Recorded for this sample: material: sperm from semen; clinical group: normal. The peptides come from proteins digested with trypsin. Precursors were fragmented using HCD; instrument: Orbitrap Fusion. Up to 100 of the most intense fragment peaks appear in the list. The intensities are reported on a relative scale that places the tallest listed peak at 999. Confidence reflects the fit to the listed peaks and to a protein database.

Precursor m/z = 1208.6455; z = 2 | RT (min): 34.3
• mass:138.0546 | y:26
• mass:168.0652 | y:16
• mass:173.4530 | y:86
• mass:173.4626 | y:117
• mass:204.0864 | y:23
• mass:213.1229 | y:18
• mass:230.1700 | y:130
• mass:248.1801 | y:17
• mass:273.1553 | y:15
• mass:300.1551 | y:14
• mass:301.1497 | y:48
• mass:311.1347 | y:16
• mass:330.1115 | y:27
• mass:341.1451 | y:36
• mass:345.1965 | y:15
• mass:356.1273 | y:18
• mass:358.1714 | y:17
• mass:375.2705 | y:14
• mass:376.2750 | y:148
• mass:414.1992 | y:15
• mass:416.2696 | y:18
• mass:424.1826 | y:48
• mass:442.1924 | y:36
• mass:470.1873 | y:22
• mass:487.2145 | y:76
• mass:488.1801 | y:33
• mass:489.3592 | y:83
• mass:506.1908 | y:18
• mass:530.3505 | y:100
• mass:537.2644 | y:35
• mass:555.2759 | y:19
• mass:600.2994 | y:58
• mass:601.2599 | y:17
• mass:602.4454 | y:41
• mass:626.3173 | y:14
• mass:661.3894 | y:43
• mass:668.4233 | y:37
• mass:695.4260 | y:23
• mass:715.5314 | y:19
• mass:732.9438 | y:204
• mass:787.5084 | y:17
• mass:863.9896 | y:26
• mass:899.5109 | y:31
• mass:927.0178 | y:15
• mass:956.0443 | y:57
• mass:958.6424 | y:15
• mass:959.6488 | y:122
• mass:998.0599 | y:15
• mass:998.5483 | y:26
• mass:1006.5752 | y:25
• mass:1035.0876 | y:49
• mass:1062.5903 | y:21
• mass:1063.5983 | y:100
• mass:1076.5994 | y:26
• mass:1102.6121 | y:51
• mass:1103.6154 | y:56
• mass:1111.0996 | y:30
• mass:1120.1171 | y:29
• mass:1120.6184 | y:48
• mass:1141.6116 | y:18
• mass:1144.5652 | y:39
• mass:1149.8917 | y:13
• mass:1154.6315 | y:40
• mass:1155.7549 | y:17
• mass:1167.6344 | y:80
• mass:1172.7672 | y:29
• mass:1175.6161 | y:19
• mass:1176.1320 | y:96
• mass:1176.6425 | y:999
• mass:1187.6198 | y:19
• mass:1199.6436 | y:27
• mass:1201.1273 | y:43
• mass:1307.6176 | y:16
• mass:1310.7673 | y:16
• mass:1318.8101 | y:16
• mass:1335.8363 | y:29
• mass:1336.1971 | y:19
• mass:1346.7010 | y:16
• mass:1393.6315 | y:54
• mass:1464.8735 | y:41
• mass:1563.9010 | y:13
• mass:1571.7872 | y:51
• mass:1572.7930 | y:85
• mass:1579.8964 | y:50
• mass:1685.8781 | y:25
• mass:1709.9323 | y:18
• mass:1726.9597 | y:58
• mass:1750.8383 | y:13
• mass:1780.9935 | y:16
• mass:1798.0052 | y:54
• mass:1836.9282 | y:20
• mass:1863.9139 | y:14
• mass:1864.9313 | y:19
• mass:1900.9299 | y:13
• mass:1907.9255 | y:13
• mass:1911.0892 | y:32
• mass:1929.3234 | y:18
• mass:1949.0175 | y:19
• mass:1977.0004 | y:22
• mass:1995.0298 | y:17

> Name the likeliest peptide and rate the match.
[Acetyl]-ASM[Oxidation]GTLAFDEYGRPFLIIK[TMT6plex]
Chance of being right: 99%

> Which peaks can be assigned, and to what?
230.1700 cleaved tag
330.1115 b3-H2O+
341.1451 b4-CH4SO+
376.2750 y1+
442.1924 b5-CH4SO+
488.1801 b5-H2O+
489.3592 y2+
506.1908 b5+
555.2759 b6-CH4SO+
601.2599 b6-H2O+
602.4454 y3+
626.3173 b7-CH4SO+
668.4233 y9++
715.5314 y4+
732.9438 y10++
863.9896 y12++
899.5109 y13++
956.0443 y14++
959.6488 y6+
998.0599 y15-NH3++
1006.5752 y15++
1035.0876 y16++
1155.7549 y8-NH3+
1172.7672 y8+
1176.6425 parent-CH4SO++
1199.6436 parent-H2O++
1318.8101 y9-NH3+
1335.8363 y9+
1393.6315 b13-CH4SO+
1464.8735 y10+
1579.8964 y11+
1709.9323 y12-NH3+
1726.9597 y12+
1750.8383 b16-CH4SO+
1780.9935 y13-NH3+
1798.0052 y13+
1863.9139 b17-CH4SO+
1864.9313 b17-CH4SO+ M+1
1911.0892 y14+
1977.0004 b18-CH4SO+

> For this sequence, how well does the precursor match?
Theory gives m/z 1208.6428; the error is then +2.2 ppm.

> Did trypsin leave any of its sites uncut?
Missed sites: 0.